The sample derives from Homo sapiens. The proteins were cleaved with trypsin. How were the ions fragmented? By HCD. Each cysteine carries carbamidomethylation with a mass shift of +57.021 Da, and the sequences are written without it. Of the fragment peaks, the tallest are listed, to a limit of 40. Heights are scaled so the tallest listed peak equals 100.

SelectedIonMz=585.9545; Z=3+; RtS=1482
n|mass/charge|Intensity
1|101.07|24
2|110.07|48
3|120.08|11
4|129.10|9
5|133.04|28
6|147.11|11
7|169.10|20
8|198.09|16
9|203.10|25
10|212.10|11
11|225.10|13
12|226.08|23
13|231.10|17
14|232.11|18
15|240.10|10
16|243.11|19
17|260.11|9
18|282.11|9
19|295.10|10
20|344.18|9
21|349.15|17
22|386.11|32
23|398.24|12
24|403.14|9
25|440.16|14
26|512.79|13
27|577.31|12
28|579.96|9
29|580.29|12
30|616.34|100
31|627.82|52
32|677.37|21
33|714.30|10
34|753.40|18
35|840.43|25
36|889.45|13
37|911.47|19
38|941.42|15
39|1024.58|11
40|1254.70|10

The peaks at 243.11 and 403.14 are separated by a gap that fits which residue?
The gap is 160.03, which matches cysteine (C) with carbamidomethylation, residue mass 160.03.

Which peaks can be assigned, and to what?
ion	m/z
y5	616.34
y11 2+	627.82
H immonium	110.07
b3-NH3	386.11
C(cam) immonium	133.04
TE-CO internal	203.10
y7	840.43
a1	101.07
b2-NH3	226.08
y12 2+	677.37
y8	911.47
b2	243.11
y6	753.40
TE internal	231.10
b2-H2O	225.10
y9 2+	512.79
p-H2O 3+ isotope	580.29
y10 2+	577.31
y1	147.11
b6-H2O	714.30
p-H2O 3+	579.96
y1-H2O	129.10
TEL internal	344.18
b3	403.14

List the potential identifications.
QNCVTELASHPSREK (very high)